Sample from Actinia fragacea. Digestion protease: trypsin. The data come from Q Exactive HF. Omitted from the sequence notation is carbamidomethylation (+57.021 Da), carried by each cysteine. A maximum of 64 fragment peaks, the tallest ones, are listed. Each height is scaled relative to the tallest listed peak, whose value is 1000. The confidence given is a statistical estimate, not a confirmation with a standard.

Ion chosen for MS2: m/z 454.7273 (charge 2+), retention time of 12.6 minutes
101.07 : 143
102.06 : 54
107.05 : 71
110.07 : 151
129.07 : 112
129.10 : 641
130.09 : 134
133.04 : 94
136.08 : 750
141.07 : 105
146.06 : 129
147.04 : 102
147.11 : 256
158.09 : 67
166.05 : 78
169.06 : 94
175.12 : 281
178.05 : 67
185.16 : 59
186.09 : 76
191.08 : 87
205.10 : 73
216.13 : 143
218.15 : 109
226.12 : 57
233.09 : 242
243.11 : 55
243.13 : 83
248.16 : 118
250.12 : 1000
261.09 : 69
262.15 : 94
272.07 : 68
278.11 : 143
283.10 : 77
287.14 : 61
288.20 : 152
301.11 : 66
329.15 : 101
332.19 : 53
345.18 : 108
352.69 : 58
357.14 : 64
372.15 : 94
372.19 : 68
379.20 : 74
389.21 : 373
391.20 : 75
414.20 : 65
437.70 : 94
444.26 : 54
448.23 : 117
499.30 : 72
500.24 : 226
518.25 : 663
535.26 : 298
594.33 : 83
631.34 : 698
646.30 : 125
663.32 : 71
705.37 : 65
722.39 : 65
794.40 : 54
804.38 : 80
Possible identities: {"NYIEGNAK": 0.99}
PTMs: none; Molecular formula: C39H61N11O14; Precursor mass error: +0.1 ppm; Intensity explained: 59%; Source protein: Four and a half LIM domains protein 2-like (LOC116299766, A0A6P8IAU5); Location: 69-76; Measured neutral mass: 907.440 Da; Stretches of unproven order: none
Marked peaks: a2 (250.12) | imm. Y (136.08) | y6 (631.34) | y5 (518.25) | y1-H2O (129.10) | y4 (389.21) | y1 (147.11) | y5-H2O (500.24) | b2 (278.11) | y1-NH3 (130.09) | y2 (218.15) | int EGNA (372.15) | int IE (243.13) | int EGN-H2O (283.10) | int NA (186.09) | b3 (391.20) | b2-NH3 (261.09) | y4-NH3 (372.19) | int NA-CO (158.09) | int EGN (301.11) | int IEGN (414.20) | int GNA (243.11) | y7 (794.40) | imm. E (102.06) | y3 (332.19)